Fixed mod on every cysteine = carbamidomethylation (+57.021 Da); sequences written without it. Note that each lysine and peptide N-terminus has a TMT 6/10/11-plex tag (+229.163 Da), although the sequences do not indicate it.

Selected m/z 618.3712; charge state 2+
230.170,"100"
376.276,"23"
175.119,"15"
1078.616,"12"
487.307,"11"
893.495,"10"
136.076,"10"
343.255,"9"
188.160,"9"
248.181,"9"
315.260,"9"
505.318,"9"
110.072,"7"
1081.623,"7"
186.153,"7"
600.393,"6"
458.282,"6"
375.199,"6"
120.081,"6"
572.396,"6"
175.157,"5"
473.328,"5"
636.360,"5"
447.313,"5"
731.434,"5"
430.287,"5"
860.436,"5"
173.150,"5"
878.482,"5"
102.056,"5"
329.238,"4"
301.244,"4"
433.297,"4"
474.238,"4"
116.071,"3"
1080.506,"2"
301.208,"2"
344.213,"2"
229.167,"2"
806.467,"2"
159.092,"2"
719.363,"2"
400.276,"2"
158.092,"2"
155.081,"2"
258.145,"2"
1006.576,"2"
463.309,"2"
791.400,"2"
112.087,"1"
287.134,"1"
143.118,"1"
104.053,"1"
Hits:
1. ISGLMEK 99%
Modified residues: only the fixed ones | Precursor mass error: -6.7 ppm | Bonds covered: 6 of 6 | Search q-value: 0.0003
Ion assignments: 102.06 is immonium E, 104.05 is immonium M, 230.17 is cleaved tag, 258.15 is int(SGL), 315.26 is a1, 343.26 is b1, 376.28 is y1, 430.29 is b2, 487.31 is b3, 505.32 is y2, 572.40 is a4, 600.39 is b4, 636.36 is y3, 731.43 is b5, 806.47 is y5, 893.50 is y6

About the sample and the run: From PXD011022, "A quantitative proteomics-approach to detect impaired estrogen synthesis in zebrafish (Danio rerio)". Sample organism: Danio rerio. The sample: material: testis; time: 21 days exposure. Digestion protease: trypsin. Measurements were performed with Q Exactive as the instrument.